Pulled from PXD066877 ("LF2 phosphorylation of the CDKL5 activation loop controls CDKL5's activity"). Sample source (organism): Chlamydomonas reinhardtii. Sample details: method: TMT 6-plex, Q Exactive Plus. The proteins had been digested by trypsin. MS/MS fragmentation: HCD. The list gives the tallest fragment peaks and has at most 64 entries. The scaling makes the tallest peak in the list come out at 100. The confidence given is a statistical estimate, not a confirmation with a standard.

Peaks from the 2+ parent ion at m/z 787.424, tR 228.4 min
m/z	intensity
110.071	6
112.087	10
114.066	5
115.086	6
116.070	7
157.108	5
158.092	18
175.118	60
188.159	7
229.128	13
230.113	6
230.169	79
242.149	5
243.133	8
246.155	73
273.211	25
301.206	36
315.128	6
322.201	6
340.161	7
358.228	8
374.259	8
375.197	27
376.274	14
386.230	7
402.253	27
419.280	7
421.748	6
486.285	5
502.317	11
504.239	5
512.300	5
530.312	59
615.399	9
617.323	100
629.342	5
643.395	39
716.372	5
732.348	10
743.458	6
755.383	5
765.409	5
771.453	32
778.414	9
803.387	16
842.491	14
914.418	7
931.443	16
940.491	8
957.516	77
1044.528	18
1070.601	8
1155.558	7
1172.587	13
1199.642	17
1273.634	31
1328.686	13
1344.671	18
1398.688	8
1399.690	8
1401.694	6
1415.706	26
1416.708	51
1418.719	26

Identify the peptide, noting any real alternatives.
(+229.16)-ATQLQADLEEAR
Reliability: confident

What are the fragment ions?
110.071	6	unassigned
112.087	10	immonium R-NH3
114.066	5	unassigned
115.086	6	unassigned
116.070	7	unassigned
157.108	5	y1-H2O
158.092	18	y1-NH3
175.118	60	y1
188.159	7	unassigned
229.128	13	y2-NH3
230.113	6	TQ internal
230.169	79	whole tag
242.149	5	QL internal
243.133	8	LE internal
246.155	73	y2
273.211	25	a1
301.206	36	b1
315.128	6	QAD internal
322.201	6	unassigned
340.161	7	unassigned
358.228	8	unassigned
374.259	8	a2
375.197	27	y3
376.274	14	unassigned
386.230	7	unassigned
402.253	27	b2
419.280	7	unassigned
421.748	6	unassigned
486.285	5	unassigned
502.317	11	a3
504.239	5	y4
512.300	5	b3-H2O
530.312	59	b3
615.399	9	a4
617.323	100	y5
629.342	5	unassigned
643.395	39	b4
716.372	5	unassigned
732.348	10	y6
743.458	6	a5
755.383	5	unassigned
765.409	5	unassigned
771.453	32	b5
778.414	9	p-H2O²⁺
803.387	16	y7
842.491	14	b6
914.418	7	y8-NH3
931.443	16	y8
940.491	8	b7-NH3
957.516	77	b7
1044.528	18	y9
1070.601	8	b8
1155.558	7	y10-NH3
1172.587	13	y10
1199.642	17	b9
1273.634	31	y11
1328.686	13	b10
1344.671	18	unassigned
1398.688	8	unassigned
1399.690	8	unassigned
1401.694	6	unassigned
1415.706	26	unassigned
1416.708	51	unassigned
1418.719	26	unassigned

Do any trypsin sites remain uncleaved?
Zero missed sites.

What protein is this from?
C2 domain-containing protein (CHLRE_06g254850v5, A0A2K3DM86), residues 991 to 1002.

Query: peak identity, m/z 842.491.
The peak at m/z 842.491 is the ion b6, which here means the first 6 residues (ATQLQA), charge 1+.

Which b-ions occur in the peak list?
b1, b2, b3, b4, b5, b6, b7, b8, b9 and b10.